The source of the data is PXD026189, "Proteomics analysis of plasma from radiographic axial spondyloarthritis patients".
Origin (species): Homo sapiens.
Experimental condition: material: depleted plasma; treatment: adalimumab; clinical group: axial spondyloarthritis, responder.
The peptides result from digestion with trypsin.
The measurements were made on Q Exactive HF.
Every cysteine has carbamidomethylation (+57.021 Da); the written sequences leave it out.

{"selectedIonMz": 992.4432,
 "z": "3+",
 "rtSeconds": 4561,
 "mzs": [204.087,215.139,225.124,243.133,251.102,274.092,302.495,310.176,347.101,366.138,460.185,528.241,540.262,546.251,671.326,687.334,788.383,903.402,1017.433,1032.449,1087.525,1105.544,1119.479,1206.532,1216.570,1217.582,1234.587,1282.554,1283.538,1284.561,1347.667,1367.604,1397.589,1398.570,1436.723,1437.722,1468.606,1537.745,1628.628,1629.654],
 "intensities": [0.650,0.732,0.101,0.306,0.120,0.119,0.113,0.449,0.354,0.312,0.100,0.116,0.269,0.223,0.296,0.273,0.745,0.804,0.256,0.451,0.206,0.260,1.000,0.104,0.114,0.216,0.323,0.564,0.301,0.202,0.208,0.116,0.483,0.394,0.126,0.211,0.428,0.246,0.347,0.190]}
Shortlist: {"ELSSFIDKGQELCADYSEN[+0.9840]TFTEYK": "99%"}
Formula: C130H191N29O49S; Precursor mass error: +0.4 ppm; Bonds covered: 15 of 24; Protein match: Vitamin D-binding protein (GC, P02774); Protein positions: 395-419; Taxon: Homo sapiens; Order not fixed by the main ion series: E1-L2, S3-F5, I6-Q10, T22-E23, Y24-K25
What each peak is:
m/z 310.176: y2 +YK
m/z 540.262: y4 +TE
m/z 687.334: y5 +F
m/z 788.383: y6 +T
m/z 903.402: y7 +N[+0.9840]
m/z 1032.449: y8 +E
m/z 1119.479: y9 +S
m/z 1282.554: y10 +Y
m/z 1397.589: y11 +D
m/z 1468.606: y12 +A
m/z 1628.628: y13 +C
m/z 1206.532: y20^2+
m/z 243.133: b2 +EL
m/z 1105.544: b10
m/z 1234.587: b11 +E
m/z 1347.667: b12 +L
m/z 225.124: b2-H2O
m/z 546.251: b5-H2O
m/z 1087.525: b10-H2O
m/z 1216.570: b11-H2O
m/z 1217.582: b11-NH3
m/z 215.139: a2
m/z 251.102: int(YS)
m/z 347.101: int(CAD)
m/z 460.185: int(LCAD)